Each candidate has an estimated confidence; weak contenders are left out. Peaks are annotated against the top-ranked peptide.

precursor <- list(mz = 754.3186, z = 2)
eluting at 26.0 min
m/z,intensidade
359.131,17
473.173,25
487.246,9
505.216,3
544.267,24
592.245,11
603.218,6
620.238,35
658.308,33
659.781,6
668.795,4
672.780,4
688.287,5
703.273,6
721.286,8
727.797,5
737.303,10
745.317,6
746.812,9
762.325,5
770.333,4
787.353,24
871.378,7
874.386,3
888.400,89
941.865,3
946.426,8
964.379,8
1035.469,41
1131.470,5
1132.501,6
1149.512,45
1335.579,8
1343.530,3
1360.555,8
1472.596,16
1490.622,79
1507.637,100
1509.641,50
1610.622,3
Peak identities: 487.246 = y4, 544.267 = y5, 658.308 = y6, 787.353 = y7, 888.400 = y8, 1035.469 = y9, 1149.512 = y10, 1335.579 = y11, 359.131 = b3, 473.173 = b4, 620.238 = b5, 721.286 = b6, 964.379 = b8, 770.333 = y7-17, 871.378 = y8-17, 659.781 = y11-17^2, 688.287 = y12-17^2, 603.218 = b5-17, 703.273 = b6-18, 1343.530 = b12-18, 592.245 = a5, 745.317 = precursor-18^2, 1507.637 = precursor, 505.216 = GWNF internal
Best match: DGWNFTENGPNEK [0.99]
Mods: none | Theoretical neutral mass: 1506.6375 Da | Precursor error: -9.9 ppm | Matched intensity: 71% | Bond coverage: 8 of 12 | Protein match: Squalene synthase (PDIGIT_LOCUS9135, A0A9W4UHH5) | Protein positions: 109-121 | Protein's organism: Periconia digitata | Residues whose order the peaks leave open: D1-G2, P10-K13

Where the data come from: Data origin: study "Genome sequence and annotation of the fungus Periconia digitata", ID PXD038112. Sample from Periconia digitata. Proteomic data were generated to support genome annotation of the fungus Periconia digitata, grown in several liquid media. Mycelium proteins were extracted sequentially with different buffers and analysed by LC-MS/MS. Experimental condition: strain: Y3 (CNCM I-4278); material: mycelium. Digested with trypsin. Analysis was carried out on timsTOF Pro.